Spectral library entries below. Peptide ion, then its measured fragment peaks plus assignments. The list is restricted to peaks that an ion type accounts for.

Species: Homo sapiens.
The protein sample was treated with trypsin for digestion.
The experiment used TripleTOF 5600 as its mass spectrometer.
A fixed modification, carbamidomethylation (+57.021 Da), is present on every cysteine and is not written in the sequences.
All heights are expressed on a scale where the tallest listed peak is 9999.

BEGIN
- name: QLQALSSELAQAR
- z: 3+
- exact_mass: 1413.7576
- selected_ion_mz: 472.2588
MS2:
86.095 : 6674 <immonium L/I>
101.068 : 1750 <a(1)>
102.055 : 1961 <immonium E>
175.115 : 1836 <y(1)>
214.154 : 1609 <a(2)>
242.153 : 1731 <b(2)>
246.153 : 2397 <y(2)>
313.185 : 2763 <int LQA>
353.181 : 3308 <b(3)-NH3>
370.203 : 4133 <b(3)>
374.209 : 7636 <y(3)>
423.234 : 2712 <b(4)-H2O>
424.225 : 2153 <b(4)-NH3>
445.258 : 9999 <y(4)>
537.302 : 3100 <b(5)-NH3>
558.331 : 5078 <y(5)>
687.377 : 6723 <y(6)>
710.379 : 2361 <b(7)-H2O>
774.409 : 3864 <y(7)>
840.422 : 1731 <b(8)-NH3>
END
ID confidence: almost certain, 99%